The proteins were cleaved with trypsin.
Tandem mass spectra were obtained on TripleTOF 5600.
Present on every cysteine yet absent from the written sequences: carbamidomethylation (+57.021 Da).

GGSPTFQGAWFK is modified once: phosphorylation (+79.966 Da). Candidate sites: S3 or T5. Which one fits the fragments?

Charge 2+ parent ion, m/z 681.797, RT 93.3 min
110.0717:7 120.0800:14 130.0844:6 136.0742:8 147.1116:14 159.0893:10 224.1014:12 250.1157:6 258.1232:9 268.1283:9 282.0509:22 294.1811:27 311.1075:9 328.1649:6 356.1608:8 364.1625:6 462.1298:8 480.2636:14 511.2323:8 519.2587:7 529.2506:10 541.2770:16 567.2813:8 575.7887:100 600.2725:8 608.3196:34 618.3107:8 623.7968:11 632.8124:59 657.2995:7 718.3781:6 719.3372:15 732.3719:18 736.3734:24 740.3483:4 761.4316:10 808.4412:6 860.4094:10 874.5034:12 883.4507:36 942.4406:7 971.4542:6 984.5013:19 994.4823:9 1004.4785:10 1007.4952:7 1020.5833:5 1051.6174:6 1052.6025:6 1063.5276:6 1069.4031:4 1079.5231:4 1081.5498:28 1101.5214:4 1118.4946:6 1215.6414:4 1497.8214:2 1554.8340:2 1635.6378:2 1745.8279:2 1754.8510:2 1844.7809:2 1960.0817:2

With the modification at S3, the peptide reads GGS[Phospho]PTFQGAWFK. With the modification on S3 there is a fit to b3 at 282.0509, y8 at 984.5013 and y9 at 1081.5498; with it on T5 there is not.

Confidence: 99%
Peak assignments:
F immonium	120.0800
y1-NH3	130.0844
y1	147.1116
W immonium	159.0893
internal-AW	258.1232
b3	282.0509
y2	294.1811
b5-H2O	462.1298
y3	480.2636
b6-H3PO4	529.2506
y9++	541.2770
y10-H3PO4++	575.7887
y5	608.3196
prec-H3PO4++	632.8124
b7-H3PO4	657.2995
y6-NH3	719.3372
y6	736.3734
y7	883.4507
b10-H3PO4	971.4542
y8	984.5013
y9-H2O	1063.5276
b10	1069.4031
y9	1081.5498
b11-H3PO4	1118.4946